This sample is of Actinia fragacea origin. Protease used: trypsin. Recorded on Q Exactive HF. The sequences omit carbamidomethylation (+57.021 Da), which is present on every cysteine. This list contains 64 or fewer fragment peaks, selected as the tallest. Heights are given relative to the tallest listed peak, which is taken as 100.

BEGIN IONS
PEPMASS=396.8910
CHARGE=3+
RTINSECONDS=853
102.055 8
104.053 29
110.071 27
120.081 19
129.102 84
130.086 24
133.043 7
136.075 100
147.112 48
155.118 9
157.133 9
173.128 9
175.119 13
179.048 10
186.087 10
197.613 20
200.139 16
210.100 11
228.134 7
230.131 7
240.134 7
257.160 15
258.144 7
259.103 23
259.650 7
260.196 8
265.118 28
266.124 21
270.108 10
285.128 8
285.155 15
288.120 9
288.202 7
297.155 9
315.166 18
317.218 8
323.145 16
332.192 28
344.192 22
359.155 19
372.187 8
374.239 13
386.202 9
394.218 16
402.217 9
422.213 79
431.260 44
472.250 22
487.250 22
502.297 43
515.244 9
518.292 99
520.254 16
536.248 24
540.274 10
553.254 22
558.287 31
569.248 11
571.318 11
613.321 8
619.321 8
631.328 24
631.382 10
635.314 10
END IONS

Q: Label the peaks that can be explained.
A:
* 129.102 = y1-H2O
* 130.086 = y1-NH3
* 147.112 = y1
* 200.139 = b2
* 228.134 = GGI internal
* 240.134 = LSG-H2O internal
* 258.144 = LSG internal
* 259.103 = SGGG internal
* 259.650 = y6^2
* 260.196 = y2
* 270.108 = DTA-H2O internal
* 285.155 = GGGI internal
* 288.120 = DTA internal
* 297.155 = b3-H2O
* 315.166 = b3
* 317.218 = y3
* 359.155 = DTAA internal
* 374.239 = y4
* 431.260 = y5
* 487.250 = b5
* 518.292 = y6
* 540.274 = b6-H2O
* 558.287 = b6
* 631.382 = y7

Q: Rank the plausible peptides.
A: AKDTAALSGGGIK
Reliability: confident, 99%

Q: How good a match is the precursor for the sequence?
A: The m/z should be 396.8909 in theory, so the error is +0.1 ppm.

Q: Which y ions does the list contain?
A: y1, y2, y3, y4, y5, y6 and y7.

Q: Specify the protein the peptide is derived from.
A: Sorting nexin-2 (LOC116297462, A0A6P8IA27, Actinia tenebrosa), residues 244 to 256.